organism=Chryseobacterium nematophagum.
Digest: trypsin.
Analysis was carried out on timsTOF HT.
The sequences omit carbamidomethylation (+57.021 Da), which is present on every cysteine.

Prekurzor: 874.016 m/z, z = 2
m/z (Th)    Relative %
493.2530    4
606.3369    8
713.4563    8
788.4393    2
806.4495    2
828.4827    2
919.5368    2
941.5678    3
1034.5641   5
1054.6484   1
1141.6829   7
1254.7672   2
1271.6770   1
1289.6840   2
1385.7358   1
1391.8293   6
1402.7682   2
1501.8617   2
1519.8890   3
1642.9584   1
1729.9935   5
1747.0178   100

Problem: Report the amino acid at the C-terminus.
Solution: Residue: lysine (K).

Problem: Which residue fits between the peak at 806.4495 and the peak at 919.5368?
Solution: gap=113.0873; residue=leucine or isoleucine (L/I); residue mass=113.0841

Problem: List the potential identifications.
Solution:
* NIQHISIIDPTGIVVK	0.90
* NIQHLSIIDPTGIVVK	0.05
Mass alone cannot separate the I and L versions.

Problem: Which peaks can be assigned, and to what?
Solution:
y7	713.4563
y8	828.4827
y9	941.5678
y10	1054.6484
y11	1141.6829
y12	1254.7672
y13	1391.8293
y14	1519.8890
b4	493.2530
b5	606.3369
b7	806.4495
b8	919.5368
b9	1034.5641
b12	1289.6840
b13	1402.7682
b7-H2O	788.4393
b12-H2O	1271.6770
b13-NH3	1385.7358
prec	1747.0178

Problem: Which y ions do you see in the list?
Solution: y7, y8, y9, y10, y11, y12, y13 and y14.